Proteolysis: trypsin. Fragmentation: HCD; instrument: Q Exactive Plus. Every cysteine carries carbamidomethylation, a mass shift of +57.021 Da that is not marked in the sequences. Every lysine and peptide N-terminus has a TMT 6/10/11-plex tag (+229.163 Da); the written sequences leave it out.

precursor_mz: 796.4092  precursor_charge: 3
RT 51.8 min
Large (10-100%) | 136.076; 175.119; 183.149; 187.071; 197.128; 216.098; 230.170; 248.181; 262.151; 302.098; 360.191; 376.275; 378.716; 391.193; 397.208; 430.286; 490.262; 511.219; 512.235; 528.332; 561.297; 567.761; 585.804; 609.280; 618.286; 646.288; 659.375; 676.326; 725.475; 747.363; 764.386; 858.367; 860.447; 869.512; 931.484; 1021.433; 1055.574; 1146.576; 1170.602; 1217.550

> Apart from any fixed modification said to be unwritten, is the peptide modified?
No modification to report.

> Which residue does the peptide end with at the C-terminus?
Residue: arginine (R).

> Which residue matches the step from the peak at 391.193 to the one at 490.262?
Gap 99.069: valine (V), residue mass 99.068.

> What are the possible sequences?
LGQMPIGEDASQAIADAVESR
Reliability: firm, 99%

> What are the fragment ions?
175.119 y1, 262.151 y2, 391.193 y3, 490.262 y4, 561.297 y5, 676.326 y6, 747.363 y7, 860.447 y8, 931.484 y9, 1146.576 y11, 528.332 b3, 659.375 b4, 869.512 b6, 1055.574 b8, 1170.602 b9, 187.071 GE internal, 216.098 SQ internal, 302.098 GED internal, 397.208 PIGE internal, 512.235 PIGED internal, 230.170 intact tag

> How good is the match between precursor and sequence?
The deviation from the calculated m/z of 796.4073 is +2.4 ppm.